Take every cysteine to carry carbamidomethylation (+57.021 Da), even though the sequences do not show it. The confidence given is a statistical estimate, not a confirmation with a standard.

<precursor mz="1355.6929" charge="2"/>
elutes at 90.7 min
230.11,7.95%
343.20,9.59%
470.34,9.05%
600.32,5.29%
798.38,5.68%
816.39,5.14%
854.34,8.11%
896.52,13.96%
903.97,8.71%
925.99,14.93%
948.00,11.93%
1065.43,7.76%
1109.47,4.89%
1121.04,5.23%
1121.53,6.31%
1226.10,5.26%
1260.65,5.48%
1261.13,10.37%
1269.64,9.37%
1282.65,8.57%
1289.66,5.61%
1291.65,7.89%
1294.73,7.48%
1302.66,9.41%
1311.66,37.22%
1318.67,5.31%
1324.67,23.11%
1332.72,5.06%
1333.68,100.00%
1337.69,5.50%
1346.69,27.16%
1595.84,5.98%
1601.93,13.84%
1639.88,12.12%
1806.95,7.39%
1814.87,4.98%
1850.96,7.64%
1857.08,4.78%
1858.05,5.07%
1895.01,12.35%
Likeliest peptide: TQLWASEPGTPPLPTSLPSQNPILK and a calcium ion in place of two protons (+37.947 Da), position not fixed by the fragments
Estimated confidence: 40%
Precursor neutral mass: 2709.371 Da
Peak labels:
1346.69	prec-H2O++
896.52	y8
1601.93	y15
343.20	b3
470.34	y4
854.34	b7
230.11	b2
1294.73	y12
600.32	b5
1814.87	b17
1109.47	b10
1857.08	y18

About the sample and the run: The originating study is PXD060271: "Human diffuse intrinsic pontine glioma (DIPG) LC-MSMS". Organism: Homo sapiens. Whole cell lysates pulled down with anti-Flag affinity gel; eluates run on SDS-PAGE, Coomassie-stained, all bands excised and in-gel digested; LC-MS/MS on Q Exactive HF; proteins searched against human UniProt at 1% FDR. Proteins were proteolysed with trypsin. The measurements used Q Exactive HF as the mass spectrometer and HCD for fragmentation.